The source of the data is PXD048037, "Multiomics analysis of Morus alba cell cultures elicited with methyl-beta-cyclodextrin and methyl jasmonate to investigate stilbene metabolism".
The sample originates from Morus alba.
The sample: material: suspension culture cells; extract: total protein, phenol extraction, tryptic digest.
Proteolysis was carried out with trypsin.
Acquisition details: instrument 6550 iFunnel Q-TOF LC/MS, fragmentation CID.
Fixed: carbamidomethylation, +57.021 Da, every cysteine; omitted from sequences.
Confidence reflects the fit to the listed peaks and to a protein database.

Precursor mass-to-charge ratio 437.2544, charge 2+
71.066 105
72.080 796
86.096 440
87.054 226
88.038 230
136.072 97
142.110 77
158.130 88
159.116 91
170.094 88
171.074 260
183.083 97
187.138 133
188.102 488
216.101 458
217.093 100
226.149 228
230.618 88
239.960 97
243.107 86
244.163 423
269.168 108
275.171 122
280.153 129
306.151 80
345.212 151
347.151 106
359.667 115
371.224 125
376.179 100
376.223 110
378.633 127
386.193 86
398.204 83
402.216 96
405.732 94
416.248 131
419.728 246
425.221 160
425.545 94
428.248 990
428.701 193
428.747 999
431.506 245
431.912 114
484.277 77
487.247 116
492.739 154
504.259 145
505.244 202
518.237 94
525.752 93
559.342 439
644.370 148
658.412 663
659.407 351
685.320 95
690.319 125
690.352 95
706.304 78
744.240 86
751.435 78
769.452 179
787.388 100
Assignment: NTVTLTPK
How sure: 0.80
What each peak is: Imm-V (72.080) | Imm-L/I (86.096) | a1 (87.054) | a2 (188.102) | b2 (216.101) | y2 (244.163) | y3 (345.212) | y7-H2O^2 (371.224) | b4-H2O (398.204) | p-H2O^2 (428.248) | p-NH3^2 (428.747) | y5 (559.342) | y6 (658.412)